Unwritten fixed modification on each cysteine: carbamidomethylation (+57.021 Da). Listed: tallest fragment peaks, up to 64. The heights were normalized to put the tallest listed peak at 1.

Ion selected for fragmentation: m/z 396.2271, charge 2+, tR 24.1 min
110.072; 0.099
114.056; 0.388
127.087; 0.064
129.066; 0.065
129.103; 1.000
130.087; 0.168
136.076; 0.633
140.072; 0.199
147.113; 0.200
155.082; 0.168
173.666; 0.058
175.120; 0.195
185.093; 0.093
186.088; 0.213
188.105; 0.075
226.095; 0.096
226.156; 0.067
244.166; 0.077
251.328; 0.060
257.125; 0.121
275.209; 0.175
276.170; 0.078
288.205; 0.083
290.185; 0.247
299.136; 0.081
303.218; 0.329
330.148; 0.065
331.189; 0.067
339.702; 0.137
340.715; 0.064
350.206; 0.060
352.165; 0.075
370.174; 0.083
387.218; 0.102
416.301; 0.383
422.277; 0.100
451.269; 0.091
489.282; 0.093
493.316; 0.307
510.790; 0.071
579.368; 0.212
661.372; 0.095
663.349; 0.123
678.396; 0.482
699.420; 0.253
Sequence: (+42.01)-AGQAFKK
Probability correct: 0.98
Also possible: none close
Precursor error: +7.5 ppm; Bonds covered: 5 of 6; Measured neutral mass: 790.440 Da; Order not fixed by the main ion series: G2-Q3
Fragment annotation:
110.072; 0.099 "?"
114.056; 0.388 "b1"
127.087; 0.064 "?"
129.066; 0.065 "?"
129.103; 1.000 "y1-H2O"
130.087; 0.168 "y1-NH3"
136.076; 0.633 "?"
140.072; 0.199 "?"
147.113; 0.200 "y1"
155.082; 0.168 "?"
173.666; 0.058 "?"
175.120; 0.195 "?"
185.093; 0.093 "?"
186.088; 0.213 "?"
188.105; 0.075 "?"
226.095; 0.096 "?"
226.156; 0.067 "?"
244.166; 0.077 "?"
251.328; 0.060 "?"
257.125; 0.121 "int. GQA"
275.209; 0.175 "y2"
276.170; 0.078 "?"
288.205; 0.083 "?"
290.185; 0.247 "?"
299.136; 0.081 "b3"
303.218; 0.329 "?"
330.148; 0.065 "?"
331.189; 0.067 "y6-NH3^2"
339.702; 0.137 "y6^2"
340.715; 0.064 "?"
350.206; 0.060 "?"
352.165; 0.075 "b4-H2O"
370.174; 0.083 "b4"
387.218; 0.102 "prec-H2O^2"
416.301; 0.383 "?"
422.277; 0.100 "y3"
451.269; 0.091 "?"
489.282; 0.093 "?"
493.316; 0.307 "y4"
510.790; 0.071 "?"
579.368; 0.212 "?"
661.372; 0.095 "y6-NH3"
663.349; 0.123 "?"
678.396; 0.482 "y6"
699.420; 0.253 "?"

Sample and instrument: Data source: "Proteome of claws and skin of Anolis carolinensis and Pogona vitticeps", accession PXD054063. Species in the dataset: Anolis carolinensis and Pogona vitticeps. Tissue lysed in urea/thiourea/CHAPSO/DTT at 70 °C, homogenized, reduced, alkylated, SP3 bead cleanup, trypsin/LysC digestion, SPE; nano-LC Ultimate 3000 with Orbitrap Exploris 480 and FAIMS. Recorded for this sample: material: back skin. Cleavage enzyme: trypsin. The instrument in this experiment was Orbitrap Exploris 480; ions were fragmented by HCD.